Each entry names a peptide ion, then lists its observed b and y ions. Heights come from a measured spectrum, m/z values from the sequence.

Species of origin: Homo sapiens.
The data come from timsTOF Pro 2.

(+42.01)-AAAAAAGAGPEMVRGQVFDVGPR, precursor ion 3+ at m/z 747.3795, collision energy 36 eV
```text
886.449; 100 "y17(2+)"
469.241; 66 "b6"
822.420; 66 "y15(2+)"
327.166; 63 "b4"
957.486; 58 "y19(2+)"
921.968; 56 "y18(2+)"
793.909; 47 "y14(2+)"
654.321; 43 "b9"
857.938; 37 "y16(2+)"
428.262; 34 "y4"
398.203; 34 "b5"
993.005; 33 "y20(2+)"
1028.523; 32 "y21(2+)"
880.416; 31 "b11"
526.262; 29 "b7"
662.327; 28 "b15(2+)"
597.299; 23 "b8"
256.129; 21 "b3"
745.383; 14 "y13(2+)"
974.505; 12 "y9"
849.425; 7 "b18(2+)"
```

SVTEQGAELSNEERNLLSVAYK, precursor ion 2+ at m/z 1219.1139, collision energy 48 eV
```text
381.213; 100 "y3"
417.198; 78 "b4"
567.314; 65 "y5"
802.358; 64 "b8"
1063.626; 35 "y9"
310.176; 32 "y2"
```

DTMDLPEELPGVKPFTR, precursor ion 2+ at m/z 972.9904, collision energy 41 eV
```text
520.288; 100 "y4"
673.286; 96 "b6"
576.233; 64 "b5"
804.473; 63 "y7"
463.149; 54 "b4"
1044.455; 54 "b9"
1297.598; 54 "b12"
1369.747; 54 "y12"
901.525; 53 "y8"
648.383; 49 "y5"
348.122; 41 "b3"
276.167; 36 "y2"
1014.609; 27 "y9"
802.329; 22 "b7"
931.371; 13 "b8"
```

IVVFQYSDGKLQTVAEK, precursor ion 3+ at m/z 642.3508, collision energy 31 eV
```text
807.412; 100 "y14(2+)"
856.946; 97 "y15(2+)"
733.878; 37 "y13(2+)"
669.849; 30 "y12(2+)"
906.481; 29 "y16(2+)"
213.160; 29 "b2"
588.317; 27 "y11(2+)"
587.355; 23 "b5"
544.801; 18 "y10(2+)"
740.396; 17 "b13(2+)"
458.777; 16 "y8(2+)"
750.419; 16 "b6"
446.261; 16 "y4"
487.287; 15 "y9(2+)"
547.309; 14 "y5"
459.297; 12 "b4"
312.228; 12 "b3"
569.301; 12 "b10(2+)"
347.193; 11 "y3"
788.451; 11 "y7"
1175.627; 11 "y11"
1338.690; 9 "y12"
973.568; 9 "y9"
1088.595; 9 "y10"
952.477; 7 "b8"
675.367; 7 "y6"
916.546; 5 "y8"
1466.749; 2 "y13"
```

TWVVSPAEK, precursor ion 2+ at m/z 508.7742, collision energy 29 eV
```text
729.414; 100 "y7"
531.277; 61 "y5"
444.245; 31 "y4"
288.134; 30 "b2"
630.346; 24 "y6"
```

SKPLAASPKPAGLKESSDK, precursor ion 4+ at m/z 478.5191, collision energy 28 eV
```text
743.399; 100 "y15(2+)"
799.941; 65 "y16(2+)"
672.362; 50 "y13(2+)"
467.746; 31 "y9(2+)"
565.246; 31 "y5"
693.341; 30 "y6"
516.272; 29 "y10(2+)"
628.846; 28 "y12(2+)"
216.134; 27 "b2"
580.320; 25 "y11(2+)"
863.447; 24 "y8"
426.271; 23 "b4"
1031.537; 23 "y10"
262.140; 23 "y2"
313.187; 22 "b3"
497.308; 21 "b5"
436.204; 19 "y4"
347.174; 19 "y6(2+)"
707.880; 17 "y14(2+)"
1256.684; 15 "y12"
349.172; 15 "y3"
806.425; 14 "y7"
568.345; 13 "b6"
1159.632; 13 "y11"
934.484; 3 "y9"
977.578; 3 "b10"
```

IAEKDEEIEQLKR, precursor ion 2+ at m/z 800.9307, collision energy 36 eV
```text
303.214; 100 "y2"
557.293; 98 "b5"
686.336; 78 "b6"
1416.733; 73 "y11"
544.357; 63 "y4"
786.483; 59 "y6"
815.378; 58 "b7"
1159.595; 58 "y9"
915.526; 56 "y7"
673.399; 52 "y5"
928.462; 40 "b8"
1287.690; 31 "y10"
1044.568; 18 "y8"
1057.505; 14 "b9"
```

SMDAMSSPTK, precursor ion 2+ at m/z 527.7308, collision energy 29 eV
```text
836.382; 100 "y8"
650.318; 26 "y6"
345.213; 24 "y3"
721.355; 19 "y7"
519.277; 14 "y5"
536.184; 13 "b5"
405.144; 12 "b4"
334.107; 12 "b3"
807.301; 10 "b8"
967.422; 8 "y9"
432.245; 7 "y4"
```

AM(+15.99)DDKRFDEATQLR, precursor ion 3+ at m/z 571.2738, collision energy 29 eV
```text
747.371; 100 "y12(2+)"
517.309; 46 "y4"
562.737; 40 "b9(2+)"
598.256; 35 "b10(2+)"
588.346; 28 "y5"
632.344; 26 "y10(2+)"
568.296; 26 "y9(2+)"
820.888; 25 "y13(2+)"
359.198; 23 "y6(2+)"
689.857; 22 "y11(2+)"
334.107; 20 "b3"
648.780; 20 "b11(2+)"
449.134; 19 "b4"
416.262; 16 "y3"
498.216; 16 "b8(2+)"
717.389; 15 "y6"
979.484; 15 "y8"
712.809; 15 "b12(2+)"
880.398; 13 "b7"
832.416; 8 "y7"
```

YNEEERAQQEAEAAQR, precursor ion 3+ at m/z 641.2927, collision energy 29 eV
```text
822.882; 100 "y14(2+)"
774.374; 74 "y7"
645.331; 57 "y6"
879.904; 55 "y15(2+)"
693.840; 50 "y12(2+)"
629.318; 48 "y11(2+)"
758.361; 46 "y13(2+)"
445.252; 38 "y4"
303.178; 36 "y2"
674.792; 32 "b11(2+)"
536.199; 30 "b4"
639.273; 30 "b10(2+)"
665.241; 26 "b5"
374.215; 26 "y3"
451.720; 26 "y8(2+)"
411.175; 25 "b6(2+)"
574.294; 25 "y5"
278.114; 24 "b2"
902.433; 24 "y8"
515.749; 22 "y9(2+)"
739.313; 21 "b12(2+)"
407.156; 21 "b3"
821.342; 19 "b6"
1148.497; 19 "b9"
574.752; 10 "b9(2+)"
892.380; 10 "b7"
810.350; 9 "b14(2+)"
1020.438; 9 "b8"
1277.539; 4 "b10"
```

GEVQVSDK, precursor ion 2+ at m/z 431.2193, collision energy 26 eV
```text
576.299; 100 "y5"
675.367; 85 "y6"
448.240; 41 "y4"
349.172; 33 "y3"
414.198; 23 "b4"
286.140; 22 "b3"
262.140; 20 "y2"
715.326; 15 "b7"
804.410; 13 "y7"
513.267; 8 "b5"
600.299; 4 "b6"
```

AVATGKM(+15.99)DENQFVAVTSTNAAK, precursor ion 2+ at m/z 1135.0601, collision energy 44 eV
```text
692.357; 100 "y7"
1350.701; 60 "y13"
961.531; 40 "y10"
862.463; 38 "y9"
1161.521; 38 "b11"
675.349; 16 "b7"
```

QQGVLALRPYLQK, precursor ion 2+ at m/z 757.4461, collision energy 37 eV
```text
551.319; 100 "y4"
388.255; 77 "y3"
257.124; 65 "b2"
988.594; 60 "y8"
526.298; 55 "b5"
917.557; 52 "y7"
597.336; 50 "b6"
866.521; 46 "b8"
804.473; 45 "y6"
1239.721; 45 "b11"
648.372; 44 "y5"
710.420; 43 "b7"
413.214; 39 "b4"
1101.678; 38 "y9"
1385.826; 38 "y12"
1126.637; 35 "b10"
1200.746; 30 "y10"
314.146; 26 "b3"
1257.768; 26 "y11"
```

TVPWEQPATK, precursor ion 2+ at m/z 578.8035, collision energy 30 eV
```text
673.352; 100 "y6"
956.484; 95 "y8"
859.431; 61 "y7"
416.250; 57 "y4"
201.123; 33 "b2"
248.160; 28 "y2"
544.309; 20 "y5"
319.198; 11 "y3"
```